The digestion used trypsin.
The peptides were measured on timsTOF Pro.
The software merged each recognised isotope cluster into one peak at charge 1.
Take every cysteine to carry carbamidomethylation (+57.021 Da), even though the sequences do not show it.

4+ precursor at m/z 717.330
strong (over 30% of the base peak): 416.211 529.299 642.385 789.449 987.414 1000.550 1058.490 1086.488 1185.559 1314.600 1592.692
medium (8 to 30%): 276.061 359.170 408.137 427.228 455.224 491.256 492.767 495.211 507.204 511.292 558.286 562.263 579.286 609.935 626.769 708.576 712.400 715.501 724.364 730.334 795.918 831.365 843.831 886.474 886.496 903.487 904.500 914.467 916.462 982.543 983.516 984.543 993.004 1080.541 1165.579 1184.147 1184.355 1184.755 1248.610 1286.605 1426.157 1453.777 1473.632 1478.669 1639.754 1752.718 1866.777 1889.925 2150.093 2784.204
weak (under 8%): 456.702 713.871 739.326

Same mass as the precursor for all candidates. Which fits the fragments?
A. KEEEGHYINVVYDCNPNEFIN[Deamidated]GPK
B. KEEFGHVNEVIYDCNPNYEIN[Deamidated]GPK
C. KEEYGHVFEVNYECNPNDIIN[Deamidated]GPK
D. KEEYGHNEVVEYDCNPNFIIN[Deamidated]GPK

D: KEEYGHNEVVEYDCNPNFIIN[Deamidated]GPK. The b and y ions that match come to 2 for A, 2 for B, 3 for C and 14 for D.

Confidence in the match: 95%
Fragment matches:
- y9, 1000.550
- b11, 1314.600
- b13, 1592.692
- y7, 789.449
- b10, 1185.559
- b9, 1086.488
- y5, 529.299
- b8, 987.414
- a9, 1058.490
- y4, 416.211
- y6, 642.385
- b14, 1752.718
- y9-17, 983.516
- y8, 903.487
- int PNF, 359.170
- a11, 1286.605
- b12-18^2, 730.334
- y8-17, 886.474
- b15, 1866.777
- b12^2, 739.326